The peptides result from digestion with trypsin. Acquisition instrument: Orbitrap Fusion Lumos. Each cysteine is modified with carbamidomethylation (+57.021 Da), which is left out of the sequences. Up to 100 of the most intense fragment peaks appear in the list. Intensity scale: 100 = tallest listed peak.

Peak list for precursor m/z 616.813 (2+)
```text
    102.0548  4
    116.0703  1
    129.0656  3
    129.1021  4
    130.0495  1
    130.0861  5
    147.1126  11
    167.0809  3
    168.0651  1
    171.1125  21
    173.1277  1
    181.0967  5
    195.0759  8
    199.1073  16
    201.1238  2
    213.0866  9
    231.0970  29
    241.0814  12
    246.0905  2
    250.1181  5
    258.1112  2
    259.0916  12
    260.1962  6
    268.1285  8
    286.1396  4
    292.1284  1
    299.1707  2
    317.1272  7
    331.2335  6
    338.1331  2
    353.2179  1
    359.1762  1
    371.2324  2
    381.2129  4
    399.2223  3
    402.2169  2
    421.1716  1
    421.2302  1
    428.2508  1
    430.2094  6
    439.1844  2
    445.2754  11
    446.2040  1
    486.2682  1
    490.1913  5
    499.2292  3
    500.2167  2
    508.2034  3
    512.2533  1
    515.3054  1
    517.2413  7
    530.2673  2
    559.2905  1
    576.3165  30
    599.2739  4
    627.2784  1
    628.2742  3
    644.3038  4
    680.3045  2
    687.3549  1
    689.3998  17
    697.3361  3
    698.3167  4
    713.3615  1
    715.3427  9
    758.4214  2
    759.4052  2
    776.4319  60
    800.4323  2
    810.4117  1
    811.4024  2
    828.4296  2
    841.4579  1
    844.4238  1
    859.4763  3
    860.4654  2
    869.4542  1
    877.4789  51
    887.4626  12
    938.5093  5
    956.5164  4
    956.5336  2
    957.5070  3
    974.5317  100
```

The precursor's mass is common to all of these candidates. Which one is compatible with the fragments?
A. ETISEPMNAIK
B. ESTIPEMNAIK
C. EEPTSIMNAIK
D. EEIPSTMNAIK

Choose C, EEPTSIMNAIK.

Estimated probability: 0.99
Marked peaks:
ion	m/z
y9	974.5317
y7	776.4319
y8	877.4789
y5	576.3165
a2	231.0970
internal PT-CO	171.1125
y6	689.3998
internal PT	199.1073
b2	259.0916
b2-H2O	241.0814
y1	147.1126
y4	445.2754
internal PTS-H2O	268.1285
internal MNA	317.1272
y2	260.1962
internal IMNA	430.2094
y3	331.2335
y1-NH3	130.0861
internal PT-H2O	181.0967
y9-H2O	956.5164
y1-H2O	129.1021
a1	102.0548
internal PTS	286.1396
internal PTSIMN	644.3038
y9-NH3	957.5070
y8-H2O	859.4763
internal PTSI	399.2223
y7-H2O	758.4214
b4-H2O	439.1844
internal MN	246.0905
internal NAI	299.1707
b3-H2O	338.1331
y7-NH3	759.4052
internal SI	201.1238
y5-NH3	559.2905
internal SI-CO	173.1277
internal IMN	359.1762
y4-NH3	428.2508
internal SIMN	446.2040